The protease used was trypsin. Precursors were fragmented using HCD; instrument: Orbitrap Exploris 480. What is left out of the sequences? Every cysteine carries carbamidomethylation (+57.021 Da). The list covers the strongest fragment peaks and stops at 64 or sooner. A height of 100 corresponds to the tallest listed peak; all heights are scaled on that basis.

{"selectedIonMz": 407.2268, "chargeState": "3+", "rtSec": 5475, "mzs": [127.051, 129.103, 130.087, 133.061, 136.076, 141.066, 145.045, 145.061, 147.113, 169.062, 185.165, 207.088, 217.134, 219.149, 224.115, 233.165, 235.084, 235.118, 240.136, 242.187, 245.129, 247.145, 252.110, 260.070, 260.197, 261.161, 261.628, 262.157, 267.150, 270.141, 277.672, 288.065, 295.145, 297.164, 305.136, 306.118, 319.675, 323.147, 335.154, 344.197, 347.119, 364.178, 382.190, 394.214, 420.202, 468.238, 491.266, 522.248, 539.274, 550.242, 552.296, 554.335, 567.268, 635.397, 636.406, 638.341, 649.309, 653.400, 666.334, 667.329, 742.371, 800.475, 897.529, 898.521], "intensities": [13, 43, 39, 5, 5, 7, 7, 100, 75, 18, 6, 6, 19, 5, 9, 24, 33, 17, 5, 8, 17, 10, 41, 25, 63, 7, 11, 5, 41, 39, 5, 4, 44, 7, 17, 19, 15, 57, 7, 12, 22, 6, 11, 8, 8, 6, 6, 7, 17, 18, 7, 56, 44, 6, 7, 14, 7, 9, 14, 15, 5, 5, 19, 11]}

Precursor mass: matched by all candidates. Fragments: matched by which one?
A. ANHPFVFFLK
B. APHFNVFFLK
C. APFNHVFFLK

The answer is ANHPFVFFLK, option A. How many b and y ions match? 11 for A, 7 for B and 7 for C.

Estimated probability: 99%
Assignments:
147.113 y1
260.197 y2
554.335 y4
277.672 y4^2
653.400 y5
800.475 y6
897.529 y7
323.147 b3
420.202 b4
567.268 b5
666.334 b6
129.103 y1-H2O
130.087 y1-NH3
242.187 y2-H2O
169.062 b2-NH3
305.136 b3-H2O
306.118 b3-NH3
550.242 b5-NH3
649.309 b6-NH3
539.274 a5
638.341 a6
344.197 internal PFV
382.190 internal HPF
394.214 internal FVF
491.266 internal PFVF